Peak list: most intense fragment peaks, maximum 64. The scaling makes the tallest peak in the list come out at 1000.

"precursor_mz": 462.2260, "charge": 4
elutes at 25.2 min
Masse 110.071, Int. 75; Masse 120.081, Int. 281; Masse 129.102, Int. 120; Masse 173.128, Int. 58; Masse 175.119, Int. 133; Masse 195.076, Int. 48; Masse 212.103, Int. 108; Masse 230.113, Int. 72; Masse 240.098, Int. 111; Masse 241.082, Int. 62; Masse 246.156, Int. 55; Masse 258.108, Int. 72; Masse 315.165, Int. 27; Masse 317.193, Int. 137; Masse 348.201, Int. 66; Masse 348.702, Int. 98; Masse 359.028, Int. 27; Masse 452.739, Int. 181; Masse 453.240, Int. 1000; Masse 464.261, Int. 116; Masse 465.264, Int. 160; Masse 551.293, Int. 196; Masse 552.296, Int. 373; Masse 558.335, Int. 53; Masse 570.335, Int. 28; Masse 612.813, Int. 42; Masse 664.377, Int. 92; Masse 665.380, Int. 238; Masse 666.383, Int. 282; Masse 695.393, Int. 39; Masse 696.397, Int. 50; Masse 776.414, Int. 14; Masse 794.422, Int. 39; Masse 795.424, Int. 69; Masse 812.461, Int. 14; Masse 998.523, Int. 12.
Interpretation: NSLC(+57.02)FPEDAEISKHAK [good, 90%]
Formula: C79H124N22O27S | Intensity explained: 13% | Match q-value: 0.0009 | Protein match: Rho-associated protein kinase 2 (ROCK2, O75116) | Protein positions: 311-326 | Taxon: Homo sapiens
Fragment annotation:
- 110.071: imm. H
- 120.081: imm. F
- 129.102: y1-H2O
- 315.165: b3
- 570.335: y5
- 612.813: y11++
- 812.461: y7
- 998.523: y9

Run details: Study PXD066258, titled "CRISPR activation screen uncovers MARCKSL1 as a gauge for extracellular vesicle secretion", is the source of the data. Organism(s): Homo sapiens. Proteins were cut into peptides with trypsin. Fragmentation type: HCD.